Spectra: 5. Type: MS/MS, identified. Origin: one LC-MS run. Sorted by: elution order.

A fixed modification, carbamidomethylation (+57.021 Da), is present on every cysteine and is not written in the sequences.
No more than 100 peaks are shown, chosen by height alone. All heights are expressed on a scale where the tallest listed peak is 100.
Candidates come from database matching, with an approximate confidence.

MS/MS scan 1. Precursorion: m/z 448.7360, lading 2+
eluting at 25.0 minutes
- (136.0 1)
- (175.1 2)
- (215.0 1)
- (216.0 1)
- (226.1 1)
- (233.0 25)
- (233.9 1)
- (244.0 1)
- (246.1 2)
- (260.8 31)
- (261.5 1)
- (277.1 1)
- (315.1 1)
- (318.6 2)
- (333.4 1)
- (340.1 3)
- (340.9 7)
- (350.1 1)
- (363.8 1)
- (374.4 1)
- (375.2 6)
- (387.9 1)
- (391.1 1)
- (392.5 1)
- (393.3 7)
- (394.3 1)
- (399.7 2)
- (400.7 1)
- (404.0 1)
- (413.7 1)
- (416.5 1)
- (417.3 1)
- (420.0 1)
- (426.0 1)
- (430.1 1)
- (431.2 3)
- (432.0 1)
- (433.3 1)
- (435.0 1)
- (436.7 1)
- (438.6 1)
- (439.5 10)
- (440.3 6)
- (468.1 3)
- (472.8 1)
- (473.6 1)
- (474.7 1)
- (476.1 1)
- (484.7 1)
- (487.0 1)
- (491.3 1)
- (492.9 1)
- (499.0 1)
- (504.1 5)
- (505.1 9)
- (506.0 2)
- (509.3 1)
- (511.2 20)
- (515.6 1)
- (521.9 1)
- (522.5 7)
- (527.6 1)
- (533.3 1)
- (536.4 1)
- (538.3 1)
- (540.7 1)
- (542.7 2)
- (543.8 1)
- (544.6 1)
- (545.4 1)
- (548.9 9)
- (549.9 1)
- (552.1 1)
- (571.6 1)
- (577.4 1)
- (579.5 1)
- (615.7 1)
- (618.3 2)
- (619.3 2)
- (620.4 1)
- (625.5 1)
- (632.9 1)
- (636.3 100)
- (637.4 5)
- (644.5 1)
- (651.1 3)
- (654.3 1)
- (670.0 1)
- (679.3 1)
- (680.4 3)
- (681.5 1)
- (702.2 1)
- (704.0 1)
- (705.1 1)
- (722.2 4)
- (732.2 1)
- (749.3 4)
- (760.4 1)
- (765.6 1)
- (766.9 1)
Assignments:
y2	246.1
y3	393.3
y5	636.3
y6	749.3
b2	260.8
b5	651.1
b6	722.2
y4-NH3	505.1
a2	233.0
prec-H2O^2	439.5
y3 isotope	394.3
y4-NH3 isotope	506.0
y5 isotope	637.4
Call: FINEFAR
Match probability: 99%
Modifications: none; Monoisotopic mass: 895.4552 Da; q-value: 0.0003

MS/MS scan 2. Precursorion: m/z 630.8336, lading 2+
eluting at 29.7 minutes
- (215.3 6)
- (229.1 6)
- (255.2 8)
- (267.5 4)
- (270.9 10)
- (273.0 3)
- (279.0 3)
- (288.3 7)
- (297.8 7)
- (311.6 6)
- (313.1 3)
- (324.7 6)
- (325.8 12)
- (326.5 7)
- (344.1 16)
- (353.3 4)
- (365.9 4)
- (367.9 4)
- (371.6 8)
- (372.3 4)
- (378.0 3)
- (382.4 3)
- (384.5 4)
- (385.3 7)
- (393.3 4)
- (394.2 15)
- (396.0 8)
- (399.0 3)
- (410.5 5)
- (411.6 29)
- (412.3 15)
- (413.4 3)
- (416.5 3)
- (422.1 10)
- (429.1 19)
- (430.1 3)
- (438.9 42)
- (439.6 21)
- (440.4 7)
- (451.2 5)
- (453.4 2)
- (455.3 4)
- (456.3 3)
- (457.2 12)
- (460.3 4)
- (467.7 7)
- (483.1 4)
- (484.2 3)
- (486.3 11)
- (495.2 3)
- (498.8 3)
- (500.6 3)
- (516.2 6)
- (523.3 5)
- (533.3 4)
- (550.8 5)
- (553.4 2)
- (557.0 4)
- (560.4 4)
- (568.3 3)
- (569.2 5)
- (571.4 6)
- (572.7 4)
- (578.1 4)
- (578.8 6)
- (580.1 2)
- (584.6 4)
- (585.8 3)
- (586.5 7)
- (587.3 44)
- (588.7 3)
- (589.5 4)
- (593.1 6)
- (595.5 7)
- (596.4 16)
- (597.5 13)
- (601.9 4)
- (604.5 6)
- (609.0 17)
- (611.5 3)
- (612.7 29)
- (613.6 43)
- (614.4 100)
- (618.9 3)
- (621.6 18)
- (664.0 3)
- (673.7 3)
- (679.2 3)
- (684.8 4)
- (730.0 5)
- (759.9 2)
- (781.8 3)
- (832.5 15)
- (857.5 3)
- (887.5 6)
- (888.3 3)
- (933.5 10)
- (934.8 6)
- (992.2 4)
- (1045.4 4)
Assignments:
y7	832.5
y8	933.5
b2	215.3
b4	429.1
b4 isotope	430.1
Call: TLITPNSPFDR
Match probability: 90%
Modifications: none; Monoisotopic mass: 1259.6510 Da; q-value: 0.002

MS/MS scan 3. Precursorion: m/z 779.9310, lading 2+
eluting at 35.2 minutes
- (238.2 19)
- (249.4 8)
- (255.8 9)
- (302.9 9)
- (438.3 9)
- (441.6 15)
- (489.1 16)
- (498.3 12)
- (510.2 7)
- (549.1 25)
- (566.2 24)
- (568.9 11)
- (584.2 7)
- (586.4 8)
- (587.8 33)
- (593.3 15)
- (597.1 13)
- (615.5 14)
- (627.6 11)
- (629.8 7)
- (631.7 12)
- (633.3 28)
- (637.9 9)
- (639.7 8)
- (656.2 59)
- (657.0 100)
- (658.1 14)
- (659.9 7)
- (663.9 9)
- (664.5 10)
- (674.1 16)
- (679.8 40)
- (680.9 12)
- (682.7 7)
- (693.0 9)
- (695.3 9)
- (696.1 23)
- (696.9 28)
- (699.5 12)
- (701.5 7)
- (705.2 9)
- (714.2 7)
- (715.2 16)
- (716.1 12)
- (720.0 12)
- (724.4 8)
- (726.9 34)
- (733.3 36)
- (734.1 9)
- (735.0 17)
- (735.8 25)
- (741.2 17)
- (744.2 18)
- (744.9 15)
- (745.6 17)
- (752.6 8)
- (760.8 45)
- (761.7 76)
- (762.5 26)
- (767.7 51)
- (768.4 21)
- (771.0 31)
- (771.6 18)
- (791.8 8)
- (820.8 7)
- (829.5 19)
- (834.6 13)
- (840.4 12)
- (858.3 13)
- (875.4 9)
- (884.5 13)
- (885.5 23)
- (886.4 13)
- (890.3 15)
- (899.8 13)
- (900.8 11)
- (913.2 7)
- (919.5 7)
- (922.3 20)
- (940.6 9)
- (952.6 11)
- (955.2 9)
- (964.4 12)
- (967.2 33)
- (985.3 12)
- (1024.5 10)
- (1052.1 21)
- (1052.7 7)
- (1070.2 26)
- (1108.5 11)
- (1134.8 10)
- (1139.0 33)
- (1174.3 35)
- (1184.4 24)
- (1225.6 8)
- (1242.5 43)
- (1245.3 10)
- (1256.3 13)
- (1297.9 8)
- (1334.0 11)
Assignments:
y9	964.4
y11	1174.3
y11^2	587.8
y13^2	679.8
b12	1242.5
b12-NH3	1225.6
prec-H2O^2	771.0
Call: EALAPLNAEVAYAVK
Match probability: 90%
Modifications: none; Monoisotopic mass: 1557.8403 Da; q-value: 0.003

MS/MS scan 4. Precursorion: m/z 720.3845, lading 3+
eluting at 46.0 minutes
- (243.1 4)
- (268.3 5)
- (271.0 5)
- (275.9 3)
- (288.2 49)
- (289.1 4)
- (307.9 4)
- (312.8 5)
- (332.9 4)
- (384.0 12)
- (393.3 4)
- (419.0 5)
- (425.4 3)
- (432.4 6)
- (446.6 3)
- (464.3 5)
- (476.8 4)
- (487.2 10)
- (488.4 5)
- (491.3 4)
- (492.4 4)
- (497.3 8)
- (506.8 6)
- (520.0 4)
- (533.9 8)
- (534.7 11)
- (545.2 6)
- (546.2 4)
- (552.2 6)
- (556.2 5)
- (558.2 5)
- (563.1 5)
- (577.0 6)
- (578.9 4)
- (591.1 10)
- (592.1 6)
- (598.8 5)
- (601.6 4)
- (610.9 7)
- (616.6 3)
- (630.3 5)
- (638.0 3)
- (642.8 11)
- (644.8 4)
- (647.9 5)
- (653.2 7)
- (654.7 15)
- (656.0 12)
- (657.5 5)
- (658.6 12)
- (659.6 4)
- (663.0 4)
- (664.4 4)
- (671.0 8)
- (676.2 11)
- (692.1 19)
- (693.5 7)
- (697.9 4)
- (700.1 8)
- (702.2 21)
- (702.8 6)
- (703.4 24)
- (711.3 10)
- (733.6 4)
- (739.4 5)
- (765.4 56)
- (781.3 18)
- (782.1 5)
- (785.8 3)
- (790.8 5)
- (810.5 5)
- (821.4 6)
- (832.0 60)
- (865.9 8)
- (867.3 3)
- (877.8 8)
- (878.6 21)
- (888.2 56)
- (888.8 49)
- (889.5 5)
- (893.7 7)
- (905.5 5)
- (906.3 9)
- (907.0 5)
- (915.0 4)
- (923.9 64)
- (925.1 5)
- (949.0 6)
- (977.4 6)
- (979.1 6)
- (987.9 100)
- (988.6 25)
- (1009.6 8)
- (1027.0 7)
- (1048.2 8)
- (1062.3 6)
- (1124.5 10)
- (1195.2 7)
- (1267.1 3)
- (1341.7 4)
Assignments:
y8	1009.6
y9	1124.5
y13^2	781.3
y14^2	832.0
y15^2	888.2
y16^2	923.9
y18^2	987.9
b5	384.0
b6	497.3
b14^2	676.2
Call: ALGAALTPQIVDSLEDRFDK
Match probability: 90%
Modifications: none; Monoisotopic mass: 2158.1270 Da; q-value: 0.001

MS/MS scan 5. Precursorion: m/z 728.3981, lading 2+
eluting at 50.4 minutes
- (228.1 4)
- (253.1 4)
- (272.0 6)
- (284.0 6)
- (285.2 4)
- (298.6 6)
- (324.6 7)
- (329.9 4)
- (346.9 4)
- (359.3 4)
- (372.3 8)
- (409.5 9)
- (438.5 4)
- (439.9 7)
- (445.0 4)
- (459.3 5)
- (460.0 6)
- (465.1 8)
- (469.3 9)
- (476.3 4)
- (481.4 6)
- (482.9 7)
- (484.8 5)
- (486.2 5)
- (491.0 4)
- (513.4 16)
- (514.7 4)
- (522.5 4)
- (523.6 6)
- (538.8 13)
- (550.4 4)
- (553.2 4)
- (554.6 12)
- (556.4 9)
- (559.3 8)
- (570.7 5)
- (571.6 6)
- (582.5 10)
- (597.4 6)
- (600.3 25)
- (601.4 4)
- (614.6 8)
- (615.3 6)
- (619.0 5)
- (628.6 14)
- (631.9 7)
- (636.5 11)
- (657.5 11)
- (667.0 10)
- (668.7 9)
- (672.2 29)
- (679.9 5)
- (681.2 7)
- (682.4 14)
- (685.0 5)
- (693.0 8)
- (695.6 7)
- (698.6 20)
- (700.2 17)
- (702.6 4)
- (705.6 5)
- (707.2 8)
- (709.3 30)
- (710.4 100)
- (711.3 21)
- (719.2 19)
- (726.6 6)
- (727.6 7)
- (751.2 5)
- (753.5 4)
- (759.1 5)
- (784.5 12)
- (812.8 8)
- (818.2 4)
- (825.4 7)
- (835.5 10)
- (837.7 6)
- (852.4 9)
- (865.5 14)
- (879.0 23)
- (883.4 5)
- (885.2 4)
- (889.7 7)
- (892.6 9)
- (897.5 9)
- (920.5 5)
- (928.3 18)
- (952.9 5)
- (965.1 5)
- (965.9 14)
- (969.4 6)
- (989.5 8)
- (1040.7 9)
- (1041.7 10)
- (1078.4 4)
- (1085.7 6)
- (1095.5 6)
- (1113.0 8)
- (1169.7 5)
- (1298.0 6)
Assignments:
y5	513.4
y6	628.6
y8	784.5
y9	897.5
y12^2	636.5
b5	559.3
b6	672.2
y2-H2O	228.1
y7-NH3	710.4
Call: ALMGWLGVDLGPAR
Match probability: 95%
Modifications: none; Monoisotopic mass: 1454.7704 Da; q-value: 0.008

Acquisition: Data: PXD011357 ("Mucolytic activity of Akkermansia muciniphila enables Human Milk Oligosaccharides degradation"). Taxon: Akkermansia muciniphila ATCC BAA-835. Sample conditions: strain: Muc T (ATCC BAA-835); material: cells; genotype: wild type; medium: basal medium with 0.5% purified mucin; time: 15 h. Proteins were cut into peptides with trypsin. Instrument and fragmentation method: LTQ Orbitrap, CID. Low-resolution MS/MS; allow 0.5 m/z on fragment masses.